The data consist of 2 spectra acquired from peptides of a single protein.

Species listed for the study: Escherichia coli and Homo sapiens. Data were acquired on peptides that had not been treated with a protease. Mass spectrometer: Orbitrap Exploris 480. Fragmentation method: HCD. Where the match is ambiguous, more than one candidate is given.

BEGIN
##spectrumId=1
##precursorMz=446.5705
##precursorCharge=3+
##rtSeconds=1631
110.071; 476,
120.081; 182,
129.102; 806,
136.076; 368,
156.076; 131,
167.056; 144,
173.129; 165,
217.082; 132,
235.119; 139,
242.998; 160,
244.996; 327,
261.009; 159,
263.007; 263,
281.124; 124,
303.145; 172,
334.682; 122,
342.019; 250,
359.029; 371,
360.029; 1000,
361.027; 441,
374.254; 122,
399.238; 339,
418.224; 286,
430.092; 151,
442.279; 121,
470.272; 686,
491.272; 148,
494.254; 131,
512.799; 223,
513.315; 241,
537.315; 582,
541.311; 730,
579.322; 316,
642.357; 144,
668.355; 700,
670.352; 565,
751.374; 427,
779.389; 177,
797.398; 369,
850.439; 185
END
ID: RLEAAEMYRKA
Certainty: confident, 99%
Alternative assignments: none found
Matched peaks: 136.08 = imm. Y, 334.68 = y5^2, 374.25 = y3, 399.24 = b3, 442.28 = a4, 470.27 = b4, 513.32 = a5, 537.32 = y4, 541.31 = b5, 642.36 = a6, 668.36 = y5, 670.35 = b6, 779.39 = y6-H2O, 797.40 = y6

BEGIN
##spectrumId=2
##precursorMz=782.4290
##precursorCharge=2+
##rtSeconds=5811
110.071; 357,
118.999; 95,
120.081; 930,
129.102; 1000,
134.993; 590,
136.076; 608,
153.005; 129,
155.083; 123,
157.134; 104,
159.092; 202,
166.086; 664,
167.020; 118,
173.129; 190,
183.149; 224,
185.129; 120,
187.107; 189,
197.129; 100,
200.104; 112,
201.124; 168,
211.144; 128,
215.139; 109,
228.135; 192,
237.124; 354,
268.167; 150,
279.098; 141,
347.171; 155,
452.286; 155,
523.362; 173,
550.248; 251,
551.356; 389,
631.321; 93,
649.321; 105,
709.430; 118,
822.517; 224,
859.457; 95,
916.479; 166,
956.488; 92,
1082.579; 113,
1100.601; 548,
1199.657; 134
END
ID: ALGPLVTGLYDVQAF
Certainty: probable, 90%
Alternative assignments: none found
Matched peaks: 120.08 = imm. F, 136.08 = imm. Y, 155.08 = int. GP, 157.13 = a2, 166.09 = y1, 173.13 = int. VT-CO, 183.15 = int. PL-CO, 185.13 = b2, 200.10 = int. QA, 201.12 = int. VT, 211.14 = int. PL, 228.14 = int. VQ, 237.12 = y2, 268.17 = int. LGP, 279.10 = int. YD, 347.17 = y3-H2O, 452.29 = b5, 523.36 = a6, 551.36 = b6, 709.43 = b8, 822.52 = b9, 1082.58 = b11-H2O, 1100.60 = b11, 1199.66 = b12

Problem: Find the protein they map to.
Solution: Uridine 5'-monophosphate synthase (UMPS, P11172, Homo sapiens).

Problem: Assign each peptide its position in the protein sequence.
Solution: ALGPLVTGLYDVQAF (7-21), RLEAAEMYRKA (459-469).

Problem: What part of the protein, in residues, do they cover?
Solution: The sequence coverage is 26 of 480 residues, equal to 5%.